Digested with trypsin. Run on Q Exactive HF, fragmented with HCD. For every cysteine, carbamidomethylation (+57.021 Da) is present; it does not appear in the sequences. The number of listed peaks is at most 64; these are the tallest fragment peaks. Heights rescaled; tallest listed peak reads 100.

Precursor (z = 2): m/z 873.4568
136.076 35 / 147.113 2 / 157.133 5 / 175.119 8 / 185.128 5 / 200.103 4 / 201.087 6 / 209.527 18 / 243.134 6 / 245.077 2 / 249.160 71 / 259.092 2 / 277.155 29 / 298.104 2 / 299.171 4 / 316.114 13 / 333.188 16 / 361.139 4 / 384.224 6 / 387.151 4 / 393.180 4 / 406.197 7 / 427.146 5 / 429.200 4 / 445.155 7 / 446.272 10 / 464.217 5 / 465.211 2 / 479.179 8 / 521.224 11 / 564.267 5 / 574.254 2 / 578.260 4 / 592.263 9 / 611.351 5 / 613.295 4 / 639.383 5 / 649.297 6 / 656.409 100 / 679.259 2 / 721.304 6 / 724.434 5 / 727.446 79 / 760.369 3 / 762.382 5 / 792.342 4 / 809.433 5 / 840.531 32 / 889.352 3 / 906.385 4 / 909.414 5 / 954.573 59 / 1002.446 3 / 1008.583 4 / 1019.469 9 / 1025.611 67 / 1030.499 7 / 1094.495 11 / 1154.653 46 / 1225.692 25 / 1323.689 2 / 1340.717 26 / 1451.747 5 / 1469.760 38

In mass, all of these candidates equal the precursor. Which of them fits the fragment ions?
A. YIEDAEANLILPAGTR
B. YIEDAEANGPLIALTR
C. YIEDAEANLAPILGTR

C, namely YIEDAEANLAPILGTR. b and y ion matches: 18 for A, 15 for B and 20 for C.

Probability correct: 99%
Fragment assignments:
- immonium Y, 136.076
- LA-CO internal, 157.133
- y1, 175.119
- LA internal, 185.128
- AE internal, 201.087
- IE internal, 243.134
- ED internal, 245.077
- a2, 249.160
- b2, 277.155
- EDA-H2O internal, 298.104
- ANL internal, 299.171
- EDA internal, 316.114
- y3, 333.188
- DAEA internal, 387.151
- b3, 406.197
- IEDA internal, 429.200
- EDAE internal, 445.155
- y4, 446.272
- b4, 521.224
- a5, 564.267
- b5-H2O, 574.254
- b5, 592.263
- y6-NH3, 639.383
- y6, 656.409
- b6, 721.304
- y7, 727.446
- b7, 792.342
- y8, 840.531
- b8-NH3, 889.352
- b8, 906.385
- y9, 954.573
- b9-NH3, 1002.446
- y10-NH3, 1008.583
- b9, 1019.469
- y10, 1025.611
- y11, 1154.653
- y12, 1225.692
- y13-NH3, 1323.689
- y13, 1340.717
- y14-H2O, 1451.747
- y14, 1469.760